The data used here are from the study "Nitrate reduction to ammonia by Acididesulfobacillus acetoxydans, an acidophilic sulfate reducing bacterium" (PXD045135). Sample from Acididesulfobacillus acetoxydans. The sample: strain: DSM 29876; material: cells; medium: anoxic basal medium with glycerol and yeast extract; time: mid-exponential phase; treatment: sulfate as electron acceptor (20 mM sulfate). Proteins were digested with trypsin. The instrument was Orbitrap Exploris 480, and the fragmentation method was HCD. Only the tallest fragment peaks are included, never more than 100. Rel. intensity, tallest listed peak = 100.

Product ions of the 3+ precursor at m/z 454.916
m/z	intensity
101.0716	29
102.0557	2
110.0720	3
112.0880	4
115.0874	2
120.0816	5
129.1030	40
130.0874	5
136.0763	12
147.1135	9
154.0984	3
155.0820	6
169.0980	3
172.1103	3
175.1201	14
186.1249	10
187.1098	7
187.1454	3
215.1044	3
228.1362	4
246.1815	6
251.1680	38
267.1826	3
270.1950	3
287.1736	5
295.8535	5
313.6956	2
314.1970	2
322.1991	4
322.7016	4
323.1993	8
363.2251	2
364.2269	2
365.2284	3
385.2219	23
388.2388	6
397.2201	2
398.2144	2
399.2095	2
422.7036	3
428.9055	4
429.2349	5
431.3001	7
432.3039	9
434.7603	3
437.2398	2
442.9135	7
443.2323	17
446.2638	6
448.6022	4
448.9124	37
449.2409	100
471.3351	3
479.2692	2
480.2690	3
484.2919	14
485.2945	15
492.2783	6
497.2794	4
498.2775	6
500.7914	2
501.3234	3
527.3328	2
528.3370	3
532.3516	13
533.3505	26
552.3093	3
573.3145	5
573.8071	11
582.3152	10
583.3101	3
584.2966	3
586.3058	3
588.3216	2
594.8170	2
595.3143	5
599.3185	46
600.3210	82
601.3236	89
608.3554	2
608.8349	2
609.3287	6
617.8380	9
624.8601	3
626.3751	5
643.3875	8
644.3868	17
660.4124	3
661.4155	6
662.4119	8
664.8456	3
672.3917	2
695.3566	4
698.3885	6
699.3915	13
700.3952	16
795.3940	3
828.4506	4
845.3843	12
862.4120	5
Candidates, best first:
1. QAYDRLDVARR (very strong)
PTMs: none; Formula: C57H95N21O18; Monoisotopic mass: 1361.7164 Da; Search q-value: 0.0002; Source protein: Exonuclease SbcCD, C subunit (DEACI_0471, A0A8S0X548); Protein's organism: Acididesulfobacillus acetoxydans; Precursor neutral mass: 1361.726 Da; Order not fixed by the main ion series: D4-R5, L6-D7, V8-R10
Annotated peaks:
  101.0716 a1+
  112.0880 imm R-NH3
  136.0763 imm Y
  172.1103 a2+
  175.1201 y1+
  251.1680 y4++
  314.1970 y2-NH3+
  365.2284 y6++
  385.2219 internal DRL
  422.7036 b7-H2O++
  434.7603 y7-NH3++
  448.9124 precursor-H2O+++
  449.2409 precursor-NH3+++
  484.2919 y4-NH3+
  492.2783 y8-NH3++
  500.7914 y8++
  501.3234 y4+
  573.3145 y9-H2O++
  573.8071 y9-NH3++
  582.3152 y9++
  586.3058 b10-NH3++
  594.8170 b10++
  599.3185 y5-NH3+
  608.8349 y10-H2O++
  609.3287 y10-NH3++
  617.8380 y10++
  845.3843 b7-NH3+
  862.4120 b7+